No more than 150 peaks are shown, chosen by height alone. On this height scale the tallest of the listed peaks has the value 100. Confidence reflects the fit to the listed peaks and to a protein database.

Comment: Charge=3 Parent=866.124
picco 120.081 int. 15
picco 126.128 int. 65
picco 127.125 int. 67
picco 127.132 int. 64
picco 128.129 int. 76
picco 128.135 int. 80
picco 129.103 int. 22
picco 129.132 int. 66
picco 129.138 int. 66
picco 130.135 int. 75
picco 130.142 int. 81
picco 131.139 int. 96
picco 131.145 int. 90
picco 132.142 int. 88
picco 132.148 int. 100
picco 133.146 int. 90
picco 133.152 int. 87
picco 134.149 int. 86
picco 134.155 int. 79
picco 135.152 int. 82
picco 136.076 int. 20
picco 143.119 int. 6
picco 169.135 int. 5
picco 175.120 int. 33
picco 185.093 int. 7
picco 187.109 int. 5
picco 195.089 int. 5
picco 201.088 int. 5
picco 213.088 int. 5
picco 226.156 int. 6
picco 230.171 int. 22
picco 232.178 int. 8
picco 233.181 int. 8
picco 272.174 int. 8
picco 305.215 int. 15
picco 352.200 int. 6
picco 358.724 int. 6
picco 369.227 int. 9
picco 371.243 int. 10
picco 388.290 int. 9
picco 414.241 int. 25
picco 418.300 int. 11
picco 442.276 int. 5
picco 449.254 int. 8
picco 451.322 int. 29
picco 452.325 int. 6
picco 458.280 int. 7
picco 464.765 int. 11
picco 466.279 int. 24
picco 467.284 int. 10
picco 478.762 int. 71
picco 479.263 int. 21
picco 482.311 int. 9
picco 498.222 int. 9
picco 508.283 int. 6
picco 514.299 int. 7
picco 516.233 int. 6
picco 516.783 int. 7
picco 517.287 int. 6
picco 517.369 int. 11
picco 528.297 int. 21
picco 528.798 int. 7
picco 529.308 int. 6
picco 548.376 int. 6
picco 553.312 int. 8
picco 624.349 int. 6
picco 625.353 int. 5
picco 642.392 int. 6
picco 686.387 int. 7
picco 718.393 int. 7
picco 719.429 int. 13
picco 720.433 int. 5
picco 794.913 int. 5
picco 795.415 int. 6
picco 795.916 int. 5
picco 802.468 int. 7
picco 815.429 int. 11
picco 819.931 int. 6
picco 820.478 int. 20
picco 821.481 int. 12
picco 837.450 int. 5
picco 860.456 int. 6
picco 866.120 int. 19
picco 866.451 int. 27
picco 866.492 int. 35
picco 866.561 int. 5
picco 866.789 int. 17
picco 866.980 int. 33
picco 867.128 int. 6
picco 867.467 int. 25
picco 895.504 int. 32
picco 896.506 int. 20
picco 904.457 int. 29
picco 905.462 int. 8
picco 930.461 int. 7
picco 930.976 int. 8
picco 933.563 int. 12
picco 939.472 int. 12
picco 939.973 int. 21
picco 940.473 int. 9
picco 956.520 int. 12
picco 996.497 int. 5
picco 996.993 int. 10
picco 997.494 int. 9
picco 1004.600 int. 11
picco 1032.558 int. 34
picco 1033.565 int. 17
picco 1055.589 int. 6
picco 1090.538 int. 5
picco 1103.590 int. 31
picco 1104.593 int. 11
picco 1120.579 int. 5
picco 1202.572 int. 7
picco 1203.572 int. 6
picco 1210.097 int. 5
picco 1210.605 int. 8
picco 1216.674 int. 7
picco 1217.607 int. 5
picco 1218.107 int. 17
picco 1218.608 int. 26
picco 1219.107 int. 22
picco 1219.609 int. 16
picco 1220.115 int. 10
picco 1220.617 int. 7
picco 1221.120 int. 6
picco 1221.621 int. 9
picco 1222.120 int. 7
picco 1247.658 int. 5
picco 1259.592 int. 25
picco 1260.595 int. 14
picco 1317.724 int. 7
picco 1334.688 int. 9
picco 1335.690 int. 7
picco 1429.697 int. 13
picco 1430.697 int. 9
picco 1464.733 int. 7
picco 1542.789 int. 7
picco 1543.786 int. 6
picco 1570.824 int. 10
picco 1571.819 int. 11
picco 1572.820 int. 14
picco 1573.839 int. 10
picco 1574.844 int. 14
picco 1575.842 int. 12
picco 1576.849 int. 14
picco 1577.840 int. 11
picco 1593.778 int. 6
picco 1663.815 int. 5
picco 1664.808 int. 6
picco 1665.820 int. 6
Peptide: (+304.21)-LVSDTLAEESSQHGTLASPPPR
Assignment confidence: 99%
Competing matches: none in contention
Formula: C105[13C]7H183N29[15N]2O39 | Intensity explained: 63% | Bond coverage: 17 of 21 | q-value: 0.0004 | Measured neutral mass: 2595.350 Da | Order not fixed by the main ion series: S11-Q12, G14-L16
Peak labels:
- reporter, 132.15
- reporter, 131.14
- reporter, 133.15
- reporter, 131.15
- reporter, 132.14
- reporter, 133.15
- reporter, 134.15
- reporter, 135.15
- reporter, 130.14
- reporter, 128.14
- reporter, 134.16
- reporter, 128.13
- reporter, 130.14
- reporter, 127.13
- reporter, 129.14
- reporter, 129.13
- reporter, 126.13
- reporter, 127.13
- y10, 1032.56
- y1, 175.12
- y9, 895.50
- y4, 466.28
- y18²⁺ iso1, 939.97
- y9 iso1, 896.51
- b5, 820.48
- y10 iso1, 1033.57
- intact tag, 305.22
- b4, 719.43
- b6, 933.56
- y18²⁺, 939.47
- b5 iso1, 821.48
- b7, 1004.60
- b2, 517.37
- b1, 418.30
- y19²⁺, 996.99
- y4 iso1, 467.28
- y13, 1334.69
- y19²⁺ iso1, 997.49
- y18²⁺ iso2, 940.47
- y3, 369.23
- y2, 272.17
- y4-NH3, 449.25
- y5, 553.31
- b5-H2O, 802.47
- y13 iso1, 1335.69
- y10²⁺, 516.78
- precursor-NH3³⁺, 860.46
- y6, 624.35
- y3-NH3, 352.20
- y16 iso2, 1665.82
- y10²⁺ iso1, 517.29
- y16 iso1, 1664.81
- y16, 1663.82
- b4 iso1, 720.43
- y12, 1247.66

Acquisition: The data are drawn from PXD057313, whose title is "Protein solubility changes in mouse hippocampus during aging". Taxon: Mus musculus. Hippocampal tissue fractions run on short gels, in-gel trypsin digestion, TMT18-plex labelling, pooled, basic pH RP fractionation, nano C18 90 min gradient LC-MS/MS on Orbitrap Exploris 480, data-dependent HCD. The sample: run type: fraction series; material: hippocampus; fraction: 34. enzyme=trypsin. Precursors were fragmented using HCD; instrument: Orbitrap Exploris 480.